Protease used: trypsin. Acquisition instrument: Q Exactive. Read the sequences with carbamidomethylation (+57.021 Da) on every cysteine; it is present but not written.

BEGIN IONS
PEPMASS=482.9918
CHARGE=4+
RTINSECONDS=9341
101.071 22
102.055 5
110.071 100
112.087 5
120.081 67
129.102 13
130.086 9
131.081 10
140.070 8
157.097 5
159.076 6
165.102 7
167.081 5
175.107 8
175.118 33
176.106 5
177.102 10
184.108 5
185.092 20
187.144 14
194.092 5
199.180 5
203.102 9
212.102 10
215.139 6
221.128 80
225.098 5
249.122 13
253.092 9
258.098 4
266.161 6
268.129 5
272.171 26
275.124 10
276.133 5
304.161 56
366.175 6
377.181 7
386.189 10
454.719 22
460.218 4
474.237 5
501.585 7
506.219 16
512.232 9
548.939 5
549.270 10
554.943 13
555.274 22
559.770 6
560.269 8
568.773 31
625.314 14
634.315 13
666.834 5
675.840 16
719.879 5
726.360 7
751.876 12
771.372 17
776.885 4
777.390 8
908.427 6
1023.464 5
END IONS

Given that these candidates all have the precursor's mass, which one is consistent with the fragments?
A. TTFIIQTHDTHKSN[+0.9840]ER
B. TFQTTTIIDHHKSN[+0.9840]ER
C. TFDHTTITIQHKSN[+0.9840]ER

Answer: B

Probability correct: 99%
Annotation:
* 175.118 = y1
* 304.161 = y2
* 506.219 = y4
* 634.315 = y5
* 771.372 = y6
* 386.189 = y6++
* 908.427 = y7
* 454.719 = y7++
* 1023.464 = y8
* 512.232 = y8++
* 568.773 = y9++
* 625.314 = y10++
* 675.840 = y11++
* 726.360 = y12++
* 776.885 = y13++
* 249.122 = b2
* 377.181 = b3
* 559.770 = y9-H2O++
* 666.834 = y11-H2O++
* 460.218 = b4-H2O
* 221.128 = a2
* 175.107 = int(TT-CO)
* 185.092 = int(TT-H2O)
* 187.144 = int(TI-CO)
* 203.102 = int(TT)
* 215.139 = int(TI)
* 225.098 = int(DH-CO)
* 253.092 = int(DH)
* 266.161 = int(HK)
* 275.124 = int(HH)
* 276.133 = int(FQ)
* 366.175 = int(IDH)
* 101.071 = Imm-Q
* 102.055 = Imm-E
* 110.071 = Imm-H
* 112.087 = Imm-R-NH3
* 120.081 = Imm-F
* 560.269 = y9-H2O++ 13C
* 777.390 = y13++ 13C